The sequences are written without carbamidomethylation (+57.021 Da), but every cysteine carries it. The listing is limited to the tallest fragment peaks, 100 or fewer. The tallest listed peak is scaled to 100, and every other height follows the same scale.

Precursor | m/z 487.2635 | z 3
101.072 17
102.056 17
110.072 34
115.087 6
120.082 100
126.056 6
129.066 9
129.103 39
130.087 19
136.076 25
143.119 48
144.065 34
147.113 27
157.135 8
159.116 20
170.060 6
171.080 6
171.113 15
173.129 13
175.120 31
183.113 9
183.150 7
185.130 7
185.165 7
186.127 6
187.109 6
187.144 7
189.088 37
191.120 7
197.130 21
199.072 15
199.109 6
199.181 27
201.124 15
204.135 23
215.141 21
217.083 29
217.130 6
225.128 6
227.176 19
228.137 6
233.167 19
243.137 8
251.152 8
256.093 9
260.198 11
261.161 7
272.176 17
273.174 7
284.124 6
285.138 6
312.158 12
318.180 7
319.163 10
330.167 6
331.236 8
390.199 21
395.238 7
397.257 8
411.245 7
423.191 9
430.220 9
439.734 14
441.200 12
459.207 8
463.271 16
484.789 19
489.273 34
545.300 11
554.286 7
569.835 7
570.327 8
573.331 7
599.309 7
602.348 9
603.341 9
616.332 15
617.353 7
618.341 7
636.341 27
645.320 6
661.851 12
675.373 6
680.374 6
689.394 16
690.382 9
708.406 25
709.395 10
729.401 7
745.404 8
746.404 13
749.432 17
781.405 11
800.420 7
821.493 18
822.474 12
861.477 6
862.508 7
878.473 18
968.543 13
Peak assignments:
y1: 147.113
y2: 204.135
y3: 319.163
y4: 390.199
y5: 489.273
y6: 602.348
y7: 689.394
b2: 243.137
b3: 330.167
b4: 459.207
y1-H2O: 129.103
y1-NH3: 130.087
y2-H2O: 186.127
y2-NH3: 187.109
y8-NH3: 800.420
b2-H2O: 225.128
b3-H2O: 312.158
b4-H2O: 441.200
b5-H2O: 554.286
a1: 102.056
a2: 215.141
imm Q: 101.072
Peptide candidates: {"ELSEIAQSIVAN[Deamidated]GK": "near certain"}
Modified residues: deamidation on N12; Chemical formula: C62H106N16O24; Precursor mass error: +8.3 ppm; Intensity explained: 23%; Backbone bonds with an ion: 10 of 13; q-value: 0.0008; Protein: Fructose-bisphosphate aldolase B (ALDOB, P05062); Position in protein: 15-28; Taxon: Homo sapiens; Measured neutral mass: 1458.769 Da; Order taken from the database: E1-L2, I5-Q7

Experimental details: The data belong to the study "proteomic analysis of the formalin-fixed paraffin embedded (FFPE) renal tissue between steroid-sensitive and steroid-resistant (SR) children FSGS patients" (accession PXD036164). The sample was taken from Homo sapiens. Sample conditions: material: kidney biopsy, formalin-fixed paraffin-embedded; clinical group: focal segmental glomerulosclerosis (children). Enzymatic digestion was performed using trypsin. Run on Q Exactive HF, fragmented with HCD.